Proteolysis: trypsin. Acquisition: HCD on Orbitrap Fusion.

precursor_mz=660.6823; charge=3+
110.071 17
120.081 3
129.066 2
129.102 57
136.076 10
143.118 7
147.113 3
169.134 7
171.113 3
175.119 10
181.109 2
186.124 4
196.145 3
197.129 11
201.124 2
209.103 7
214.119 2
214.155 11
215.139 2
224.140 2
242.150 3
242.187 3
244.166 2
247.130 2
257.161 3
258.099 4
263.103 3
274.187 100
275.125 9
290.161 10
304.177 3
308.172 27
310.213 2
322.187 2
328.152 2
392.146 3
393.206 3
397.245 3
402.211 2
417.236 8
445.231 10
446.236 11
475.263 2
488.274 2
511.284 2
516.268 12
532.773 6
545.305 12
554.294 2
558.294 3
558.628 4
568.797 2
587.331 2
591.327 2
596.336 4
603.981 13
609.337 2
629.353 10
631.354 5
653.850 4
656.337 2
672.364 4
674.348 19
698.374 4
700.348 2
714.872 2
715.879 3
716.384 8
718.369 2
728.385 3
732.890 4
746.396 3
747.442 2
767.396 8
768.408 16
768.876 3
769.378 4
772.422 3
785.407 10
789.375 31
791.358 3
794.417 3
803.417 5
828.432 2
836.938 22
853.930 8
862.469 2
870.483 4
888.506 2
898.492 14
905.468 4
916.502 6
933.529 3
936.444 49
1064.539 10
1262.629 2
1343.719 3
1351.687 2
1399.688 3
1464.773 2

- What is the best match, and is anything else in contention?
    AVHHALSSLKFDEVGDVR | firm

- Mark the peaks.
  110.071 Imm-H
120.081 Imm-F
143.118 a2
171.113 b2
175.119 y1
181.109 internal-HA-CO
201.124 internal-LS
209.103 internal-HA
242.187 internal-LK
247.130 internal-HH-CO
257.161 y2-NH3
263.103 internal-FD
274.187 y2
275.125 internal-HH
290.161 b3-H2O
308.172 b3
322.187 internal-HAL
392.146 internal-FDE
393.206 b8-H2O++
402.211 b8++
417.236 a4
445.231 b4
446.236 y4
488.274 a5
516.268 b5
532.773 y9++
545.305 y5
558.294 y15+++
558.628 y15+++ iso1
587.331 b11-H2O++
596.336 b11++
603.981 y16+++
629.353 b6
653.850 b12++
656.337 y6-H2O
674.348 y6
698.374 b7-H2O
716.384 b7
718.369 b13++
732.890 y13++
768.408 y14++
785.407 b8-H2O
789.375 y7
803.417 b8
828.432 y15-NH3++
836.938 y15++
853.930 b16++
888.506 a9
898.492 b9-H2O
905.468 y16++
916.502 b9
936.444 y8
1064.539 y9
1351.687 y12
1464.773 y13